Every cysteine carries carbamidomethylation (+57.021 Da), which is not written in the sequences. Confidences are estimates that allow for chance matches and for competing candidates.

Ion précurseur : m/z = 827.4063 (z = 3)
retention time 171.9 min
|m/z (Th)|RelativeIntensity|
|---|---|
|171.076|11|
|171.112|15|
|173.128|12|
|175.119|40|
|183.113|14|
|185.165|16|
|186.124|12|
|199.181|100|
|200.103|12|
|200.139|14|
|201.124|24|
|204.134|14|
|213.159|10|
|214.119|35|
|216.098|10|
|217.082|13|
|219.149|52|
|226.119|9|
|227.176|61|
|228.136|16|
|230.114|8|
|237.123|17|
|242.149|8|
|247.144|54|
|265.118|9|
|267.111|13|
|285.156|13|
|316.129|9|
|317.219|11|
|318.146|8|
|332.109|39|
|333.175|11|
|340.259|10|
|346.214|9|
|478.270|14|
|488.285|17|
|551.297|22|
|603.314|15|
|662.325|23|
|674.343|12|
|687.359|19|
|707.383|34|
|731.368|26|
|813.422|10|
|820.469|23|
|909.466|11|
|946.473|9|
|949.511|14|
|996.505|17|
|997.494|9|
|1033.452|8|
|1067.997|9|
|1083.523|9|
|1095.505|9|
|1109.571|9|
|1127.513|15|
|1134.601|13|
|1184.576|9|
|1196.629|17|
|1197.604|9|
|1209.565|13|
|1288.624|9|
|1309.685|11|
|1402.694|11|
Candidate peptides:
#1 VFVTQEM(+15.99)VQAFTHAQATLEADK (90%)
Chemical formula: C109H170N28O36S; Precursor mass error: -3.3 ppm; Explained intensity: 15%; Bonds covered: 7 of 21; Species: Taeniopygia guttata; Residues the ladder does not order: V1-F2, T4-Q9, A10-F11, A14-E19, A20-K22
Peak identities: 333.175 -> y(3) | 946.473 -> y(9) | 1083.523 -> y(10) | 1184.576 -> y(11) | 1402.694 -> y(13) | 1067.997 -> y(19)++ | 247.144 -> b(2) | 346.214 -> b(3) | 219.149 -> a(2)

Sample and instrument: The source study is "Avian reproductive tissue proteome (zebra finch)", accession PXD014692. Material from Taeniopygia guttata was analysed. Conditions of this sample: run type: fraction series; extract: RIPA buffer protein extract, SDS-PAGE in-gel tryptic digest. Protease for the digest: trypsin. For these measurements the instrument was Q Exactive and fragmentation was done by HCD.